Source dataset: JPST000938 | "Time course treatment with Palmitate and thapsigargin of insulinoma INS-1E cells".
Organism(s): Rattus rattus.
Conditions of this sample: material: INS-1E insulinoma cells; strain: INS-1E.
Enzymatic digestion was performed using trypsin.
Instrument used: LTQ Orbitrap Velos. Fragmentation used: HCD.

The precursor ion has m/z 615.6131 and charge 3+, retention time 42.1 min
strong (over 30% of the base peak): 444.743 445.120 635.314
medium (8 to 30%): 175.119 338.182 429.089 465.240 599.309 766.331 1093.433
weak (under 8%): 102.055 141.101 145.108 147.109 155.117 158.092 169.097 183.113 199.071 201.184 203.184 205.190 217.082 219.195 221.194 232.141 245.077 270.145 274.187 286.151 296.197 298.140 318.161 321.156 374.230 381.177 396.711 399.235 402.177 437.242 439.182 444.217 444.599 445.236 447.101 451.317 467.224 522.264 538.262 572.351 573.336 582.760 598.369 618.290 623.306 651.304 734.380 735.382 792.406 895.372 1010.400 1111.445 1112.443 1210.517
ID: [+304.2054]-C[+57.0215]GEDEDTVPAEYR
Confidence in the match: confident
Modified residues: an iTRAQ 8-plex tag on the N-terminus and carbamidomethylation on C1
Theoretical neutral mass: 1843.8201 Da
Matched intensity: 39%
Residues the ladder does not order: none
Peak annotations: Imm-E 102.055; y(1)-NH3 158.092; y(1) 175.119; internal PAE 298.140; y(5) 2+ 318.161; y(2)-NH3 321.156; y(2) 338.182; a(1) 437.242; b(1) 465.240; y(3) 467.224; b(2) 522.264; y(4) 538.262; y(5)-NH3 618.290; a(3) 623.306; y(5) 635.314; b(3) 651.304; y(6) 734.380; b(4) 766.331; b(5) 895.372; b(6) 1010.400; b(7)-H2O 1093.433; b(7) 1111.445; b(7) 13C 1112.443; b(8) 1210.517